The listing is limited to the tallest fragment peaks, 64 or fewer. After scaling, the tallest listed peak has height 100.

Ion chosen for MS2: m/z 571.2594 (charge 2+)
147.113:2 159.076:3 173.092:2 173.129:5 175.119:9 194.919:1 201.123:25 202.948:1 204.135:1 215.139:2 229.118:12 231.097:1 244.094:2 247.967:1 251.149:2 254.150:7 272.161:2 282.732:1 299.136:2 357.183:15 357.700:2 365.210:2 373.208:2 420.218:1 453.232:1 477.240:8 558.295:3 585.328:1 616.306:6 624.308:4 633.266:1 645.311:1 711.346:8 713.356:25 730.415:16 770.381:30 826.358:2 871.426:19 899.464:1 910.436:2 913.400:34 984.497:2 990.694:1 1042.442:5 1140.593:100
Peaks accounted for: 175.119 -> y1+ | 201.123 -> a2+ | 229.118 -> b2+ | 420.218 -> y4+ | 477.240 -> y5+ | 624.308 -> y6+ | 711.346 -> y7+ | 913.400 -> y9+ | 1042.442 -> y10+
Suggested sequence: VESDSFGTGSR (secure)
Modified residues: none | Mass error: -0.4 ppm | Share of listed intensity explained: 28% | Backbone bonds with an ion: 7 of 10 | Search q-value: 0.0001 | Observed mass: 1140.504 Da

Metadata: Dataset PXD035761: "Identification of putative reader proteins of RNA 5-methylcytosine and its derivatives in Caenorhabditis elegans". Sampled organism(s): Caenorhabditis elegans. RNA pulldown study to find proteins that read 5-methylcytosine (m5C) and its oxidised derivatives (hm5C, hm5Cm, f5C) in C. elegans. Biotinylated RNA baits carrying modified cytosines in single-strand, double-strand and loop contexts were incubated with whole-worm lysates from gravid adults, with beads-only and unmodified-C baits as controls, in biological triplicate. Recorded for this sample: material: whole worm lysate, RNA bait pulldown; time: gravid adult; medium: NGM plates with E. coli HB101. Enzymatic digestion was performed using trypsin. MS instrument: Q Exactive. The peak lists were processed by MaxQuant, which moves fragments of known charge to their 1+ m/z.